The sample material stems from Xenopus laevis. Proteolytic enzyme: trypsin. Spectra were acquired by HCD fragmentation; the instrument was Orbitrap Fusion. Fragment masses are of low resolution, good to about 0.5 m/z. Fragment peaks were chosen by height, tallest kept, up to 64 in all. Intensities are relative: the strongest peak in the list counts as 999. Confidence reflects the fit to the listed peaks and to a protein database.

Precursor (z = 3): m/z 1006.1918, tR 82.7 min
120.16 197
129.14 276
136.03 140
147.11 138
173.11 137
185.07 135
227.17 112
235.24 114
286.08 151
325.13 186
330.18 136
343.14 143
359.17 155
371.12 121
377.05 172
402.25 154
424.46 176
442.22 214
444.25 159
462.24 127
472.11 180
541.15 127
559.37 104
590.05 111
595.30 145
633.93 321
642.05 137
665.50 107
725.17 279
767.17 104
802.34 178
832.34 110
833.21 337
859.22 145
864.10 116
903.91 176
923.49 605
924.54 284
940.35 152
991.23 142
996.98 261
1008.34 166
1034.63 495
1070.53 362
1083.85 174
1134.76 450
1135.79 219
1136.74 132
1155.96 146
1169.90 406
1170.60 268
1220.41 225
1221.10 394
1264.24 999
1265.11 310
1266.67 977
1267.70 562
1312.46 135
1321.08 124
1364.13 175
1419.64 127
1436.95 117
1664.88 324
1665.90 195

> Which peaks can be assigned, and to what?
147.11	y1 +K
923.49	y8
1070.53	y9 +F
1266.67	y11 +PV
633.93	y11²⁺
1664.88	y15
833.21	y15²⁺
940.35	y17²⁺ +SQ
991.23	y18²⁺ +T
1034.63	y19²⁺ +S
1134.76	y21²⁺ +TV
1169.90	y22²⁺ +A
1221.10	y23²⁺ +T
1264.24	y24²⁺ +S
1364.13	y26²⁺ +SL
377.05	b4
129.14	y1-H2O
359.17	b4-H2O
559.37	b6-H2O
462.24	a5 or y8²⁺
1321.08	y25²⁺ or b26-H2O²⁺
120.16	F immonium
1267.70	y11 M+1
1665.90	y15 M+1

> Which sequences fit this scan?
AAFSLSTATVSTSQPMGLPVFPTPNRPNK, 99%

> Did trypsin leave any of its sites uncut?
It has none.

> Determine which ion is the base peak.
The peak at m/z 1264.24 is assigned to y24²⁺, which represents the last 24 residues (STATVSTSQPMGLPVFPTPNRPNK), charge 2+.

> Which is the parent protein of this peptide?
Ankyrin repeat and KH domain-containing protein 1 isoform X1 (ankhd1.S, A0A8J1MS88), residues 1740 to 1768; it is shared, with other genes numbering 1.